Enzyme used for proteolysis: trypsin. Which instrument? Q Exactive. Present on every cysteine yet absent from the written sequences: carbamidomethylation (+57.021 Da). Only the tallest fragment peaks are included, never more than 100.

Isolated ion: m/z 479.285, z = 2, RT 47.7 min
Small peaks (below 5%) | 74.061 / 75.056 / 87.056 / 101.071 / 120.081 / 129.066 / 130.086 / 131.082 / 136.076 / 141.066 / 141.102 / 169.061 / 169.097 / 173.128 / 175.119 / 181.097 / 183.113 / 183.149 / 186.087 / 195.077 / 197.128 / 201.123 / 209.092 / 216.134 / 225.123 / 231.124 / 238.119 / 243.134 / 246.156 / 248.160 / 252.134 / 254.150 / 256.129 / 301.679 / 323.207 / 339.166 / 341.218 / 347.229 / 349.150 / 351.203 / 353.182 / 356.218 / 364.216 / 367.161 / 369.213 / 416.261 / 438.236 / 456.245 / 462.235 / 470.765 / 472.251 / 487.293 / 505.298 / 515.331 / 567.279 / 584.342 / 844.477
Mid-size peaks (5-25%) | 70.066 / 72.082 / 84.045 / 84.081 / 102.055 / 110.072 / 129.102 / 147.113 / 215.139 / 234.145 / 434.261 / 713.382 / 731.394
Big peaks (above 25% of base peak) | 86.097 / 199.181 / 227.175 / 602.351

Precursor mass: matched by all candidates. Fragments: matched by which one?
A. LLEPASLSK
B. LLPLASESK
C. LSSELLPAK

Answer A: LLEPASLSK. For the b and y ions, the match counts are 11 for A, 5 for B and 3 for C.

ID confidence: 99%
Explained peaks:
147.113 y1
234.145 y2
347.229 y3
434.261 y4
505.298 y5
602.351 y6
301.679 y6^2+
731.394 y7
844.477 y8
227.175 b2
356.218 b3
129.102 y1-H2O
130.086 y1-NH3
216.134 y2-H2O
584.342 y6-H2O
713.382 y7-H2O
199.181 a2
141.102 int PA-CO
169.097 int PA
173.128 int SL-CO
183.113 int SL-H2O
201.123 int SL
215.139 int LE-CO
225.123 int LE-H2O
238.119 int PAS-H2O
243.134 int LE
256.129 int PAS
369.213 int PASL
456.245 int PASLS
70.066 imm(P)
84.045 imm(E-H2O)
84.081 imm(K-NH3)
86.097 imm(L/I)
102.055 imm(E)